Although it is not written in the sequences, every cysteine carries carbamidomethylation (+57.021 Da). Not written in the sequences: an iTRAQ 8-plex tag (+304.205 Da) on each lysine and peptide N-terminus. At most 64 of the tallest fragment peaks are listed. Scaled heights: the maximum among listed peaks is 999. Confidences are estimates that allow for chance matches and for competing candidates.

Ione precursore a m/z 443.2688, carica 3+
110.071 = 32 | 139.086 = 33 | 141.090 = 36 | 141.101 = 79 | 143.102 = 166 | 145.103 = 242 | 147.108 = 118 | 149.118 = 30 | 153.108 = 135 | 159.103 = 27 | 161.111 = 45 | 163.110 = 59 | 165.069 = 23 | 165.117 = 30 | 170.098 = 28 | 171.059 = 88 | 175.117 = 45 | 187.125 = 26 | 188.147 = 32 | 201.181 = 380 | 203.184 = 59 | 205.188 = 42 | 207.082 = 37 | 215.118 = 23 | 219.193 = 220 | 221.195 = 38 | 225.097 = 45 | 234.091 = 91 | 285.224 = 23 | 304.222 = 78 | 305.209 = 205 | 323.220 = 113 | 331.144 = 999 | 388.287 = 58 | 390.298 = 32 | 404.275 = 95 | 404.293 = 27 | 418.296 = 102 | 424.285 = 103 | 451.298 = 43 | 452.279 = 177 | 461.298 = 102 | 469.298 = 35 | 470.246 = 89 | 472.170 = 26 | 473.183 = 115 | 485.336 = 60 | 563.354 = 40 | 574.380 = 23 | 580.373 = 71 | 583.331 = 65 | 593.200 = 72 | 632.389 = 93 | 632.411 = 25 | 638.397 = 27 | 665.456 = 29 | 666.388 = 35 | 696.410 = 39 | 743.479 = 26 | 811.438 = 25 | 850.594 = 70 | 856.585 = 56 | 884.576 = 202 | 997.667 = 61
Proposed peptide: VLDIISHAR
P(correct): 0.90
Mods: only the fixed ones; Precursor mass error: -6.1 ppm; Explained intensity: 12%; Backbone bonds with an ion: 6 of 8; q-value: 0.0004; Protein's organism: Mus musculus; Residues the ladder does not order: S6-A8
Fragment matches:
mz,ion
110.07,H immonium
175.12,y1
305.21,tag ion
404.28,b1
470.25,y4
583.33,y5
632.39,b3
696.41,y6
811.44,y7

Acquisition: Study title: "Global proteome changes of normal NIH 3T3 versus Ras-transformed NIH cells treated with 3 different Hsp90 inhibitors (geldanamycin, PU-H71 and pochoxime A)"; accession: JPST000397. Sample source (organism): Mus musculus. The sample: material: cultured fibroblast cells; time: 24 h treatment; medium: DMEM with 10% fetal bovine serum; mixed in run: normal NIH-3T3 and Ras-transformed NIH-3T3 cells treated with vehicle (DMSO), geldanamycin, PU-H71 or pochoxime A. Proteins were digested with trypsin. What were the spectra measured on? TripleTOF 5600.